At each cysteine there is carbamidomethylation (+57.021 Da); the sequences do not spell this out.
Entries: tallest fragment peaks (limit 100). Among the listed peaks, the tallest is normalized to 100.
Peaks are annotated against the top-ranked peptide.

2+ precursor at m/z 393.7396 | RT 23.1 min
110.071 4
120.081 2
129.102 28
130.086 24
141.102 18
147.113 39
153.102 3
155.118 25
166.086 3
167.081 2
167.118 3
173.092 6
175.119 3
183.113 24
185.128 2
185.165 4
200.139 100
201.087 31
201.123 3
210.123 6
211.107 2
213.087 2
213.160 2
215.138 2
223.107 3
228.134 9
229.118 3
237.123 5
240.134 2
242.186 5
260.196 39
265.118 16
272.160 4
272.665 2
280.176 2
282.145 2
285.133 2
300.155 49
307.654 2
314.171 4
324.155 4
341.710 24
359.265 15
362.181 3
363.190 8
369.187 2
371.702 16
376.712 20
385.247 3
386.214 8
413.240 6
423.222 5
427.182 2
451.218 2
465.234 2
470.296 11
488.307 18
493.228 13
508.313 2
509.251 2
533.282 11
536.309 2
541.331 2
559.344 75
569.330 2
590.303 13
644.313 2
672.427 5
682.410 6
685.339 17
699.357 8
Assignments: [(147.11, "y1 +K"), (260.20, "y2 +I"), (359.27, "y3 +V"), (488.31, "y4 +E"), (559.34, "y5 +A"), (280.18, "y5²⁺"), (672.43, "y6 +I"), (228.13, "b2 +NI"), (129.10, "y1-H2O"), (130.09, "y1-NH3"), (242.19, "y2-H2O"), (470.30, "y4-H2O"), (541.33, "y5-H2O"), (210.12, "b2-H2O"), (211.11, "b2-NH3"), (282.15, "b3-NH3"), (200.14, "a2"), (173.09, "int. AE-CO"), (185.13, "int. IA"), (185.17, "int. VI-CO"), (201.09, "int. AE"), (201.12, "int. EV-CO"), (213.16, "int. VI"), (229.12, "int. EV"), (300.16, "int. AEV"), (314.17, "int. IAE"), (413.24, "int. IAEV")]
First choice: NIAEVIK
Confidence: 0.99
Modified residues: none | Matched intensity: 62% | Backbone bonds with an ion: 6 of 6 | Species: Homo sapiens | Neutral mass: 785.465 Da | Order taken from the database: none

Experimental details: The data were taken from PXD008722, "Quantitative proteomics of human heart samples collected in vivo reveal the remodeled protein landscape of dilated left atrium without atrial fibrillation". Taxonomy: Homo sapiens. The sample: material: right atrium biopsy; clinical group: mitral valve regurgitation; fraction: 3. Digestion of the proteins employed trypsin. Spectra were acquired by HCD fragmentation; the instrument was Q Exactive.